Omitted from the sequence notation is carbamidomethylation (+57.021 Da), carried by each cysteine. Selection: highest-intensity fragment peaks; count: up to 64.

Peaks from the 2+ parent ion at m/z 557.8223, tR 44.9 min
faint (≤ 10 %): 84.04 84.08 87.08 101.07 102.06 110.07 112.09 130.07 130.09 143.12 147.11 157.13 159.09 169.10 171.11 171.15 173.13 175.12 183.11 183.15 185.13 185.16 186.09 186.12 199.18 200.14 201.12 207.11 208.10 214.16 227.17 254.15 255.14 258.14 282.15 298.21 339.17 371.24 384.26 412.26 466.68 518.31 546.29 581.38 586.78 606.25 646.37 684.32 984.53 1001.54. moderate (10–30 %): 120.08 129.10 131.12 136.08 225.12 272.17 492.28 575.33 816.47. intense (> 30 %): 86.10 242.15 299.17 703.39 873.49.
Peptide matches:
1) IQGIGAGFVPR | 0.99
Molecular formula: C51H83N15O13
Calculated monoisotopic mass: 1113.6295 Da
Mass error: +0.5 ppm
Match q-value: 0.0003
Peak labels:
mz,ion
86.10,L/I immonium
873.49,y9
703.39,y7
299.17,b3
242.15,b2
575.33,y5
225.12,b2-NH3
120.08,F immonium
272.17,y2
816.47,y8
984.53,y10-NH3
646.37,y6
175.12,y1
143.12,GI-CO internal
255.14,y2-NH3
384.26,a4
186.09,QG internal
371.24,y3
171.11,GI internal
282.15,b3-NH3
112.09,R-NH3 immonium
101.07,Q immonium
518.31,y4
214.16,a2
84.04,Q-NH3 immonium
412.26,b4

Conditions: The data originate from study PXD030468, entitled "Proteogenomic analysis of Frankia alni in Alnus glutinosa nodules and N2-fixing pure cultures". Experimental condition: organism: Frankia alni; strain: ACN14a. Digestion of the proteins employed trypsin. MS instrument: Q Exactive HF.